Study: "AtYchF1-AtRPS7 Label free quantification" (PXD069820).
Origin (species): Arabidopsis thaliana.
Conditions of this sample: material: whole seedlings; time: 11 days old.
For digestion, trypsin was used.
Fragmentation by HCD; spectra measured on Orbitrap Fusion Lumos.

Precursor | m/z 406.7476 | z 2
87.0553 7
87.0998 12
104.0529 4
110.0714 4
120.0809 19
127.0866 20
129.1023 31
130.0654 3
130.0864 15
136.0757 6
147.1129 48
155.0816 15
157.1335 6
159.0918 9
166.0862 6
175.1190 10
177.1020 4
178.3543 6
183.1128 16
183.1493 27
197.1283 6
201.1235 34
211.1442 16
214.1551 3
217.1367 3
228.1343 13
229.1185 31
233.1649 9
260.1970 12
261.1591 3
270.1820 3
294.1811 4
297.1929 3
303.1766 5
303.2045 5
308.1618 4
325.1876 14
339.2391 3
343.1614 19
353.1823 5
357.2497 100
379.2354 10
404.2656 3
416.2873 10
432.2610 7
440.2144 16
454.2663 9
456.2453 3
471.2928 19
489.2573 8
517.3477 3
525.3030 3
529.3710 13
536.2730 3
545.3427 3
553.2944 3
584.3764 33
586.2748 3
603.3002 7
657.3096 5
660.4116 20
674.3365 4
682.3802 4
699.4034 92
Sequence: IDLNPIK (99%)
Mass error: +0.4 ppm | Cleavages seen: 6 of 6 | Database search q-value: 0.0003 | Measured neutral mass: 811.481 Da | Order not fixed by the main ion series: none
Marked peaks: N immonium = 87.0553, y1-18 = 129.1023, y1-17 = 130.0864, y1 = 147.1129, internal PI-28 = 183.1493, a2 = 201.1235, internal PI = 211.1442, internal LN = 228.1343, b2 = 229.1185, y2 = 260.1970, internal LNP = 325.1876, y3-18 = 339.2391, internal DLN = 343.1614, y3 = 357.2497, internal DLNP = 440.2144, y4-17 = 454.2663, b4 = 456.2453, y4 = 471.2928, a5 = 525.3030, b5-17 = 536.2730, b5 = 553.2944, y5 = 584.3764, y6-17 = 682.3802, y6 = 699.4034